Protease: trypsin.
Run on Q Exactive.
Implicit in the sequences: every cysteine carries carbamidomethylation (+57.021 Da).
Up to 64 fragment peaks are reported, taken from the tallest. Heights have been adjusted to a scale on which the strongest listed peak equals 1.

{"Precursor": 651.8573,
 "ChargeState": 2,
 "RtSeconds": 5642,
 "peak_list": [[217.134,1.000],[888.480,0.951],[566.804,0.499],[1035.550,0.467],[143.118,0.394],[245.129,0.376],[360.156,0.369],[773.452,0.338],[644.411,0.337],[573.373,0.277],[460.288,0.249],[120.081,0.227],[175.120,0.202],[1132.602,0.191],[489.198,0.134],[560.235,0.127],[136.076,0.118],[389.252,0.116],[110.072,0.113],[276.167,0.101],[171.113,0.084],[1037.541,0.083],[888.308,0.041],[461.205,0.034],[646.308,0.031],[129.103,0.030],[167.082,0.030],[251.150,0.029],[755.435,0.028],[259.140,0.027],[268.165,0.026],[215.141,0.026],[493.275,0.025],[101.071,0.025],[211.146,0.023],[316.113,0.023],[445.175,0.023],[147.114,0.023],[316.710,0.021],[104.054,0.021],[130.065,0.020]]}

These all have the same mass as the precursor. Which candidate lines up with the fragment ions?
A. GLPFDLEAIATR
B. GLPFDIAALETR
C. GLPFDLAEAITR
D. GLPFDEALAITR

D, which is GLPFDEALAITR. Matches among the b and y ions: 10 for A, 9 for B, 11 for C and 13 for D.

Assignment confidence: confident, 99%
Annotated peaks: y1 = 175.12 | y2 = 276.17 | y3 = 389.25 | y4 = 460.29 | y5 = 573.37 | y6 = 644.41 | y7 = 773.45 | y8 = 888.48 | y9 = 1035.55 | y10 = 1132.60 | y10 2+ = 566.80 | b2 = 171.11 | b3 = 268.17 | y2-NH3 = 259.14 | y7-H2O = 755.44 | a2 = 143.12 | LP internal = 211.15 | IT internal = 215.14 | PF-CO internal = 217.13 | PF internal = 245.13 | DEA internal = 316.11 | PFD internal = 360.16 | PFDE internal = 489.20 | PFDEA internal = 560.24 | immonium F = 120.08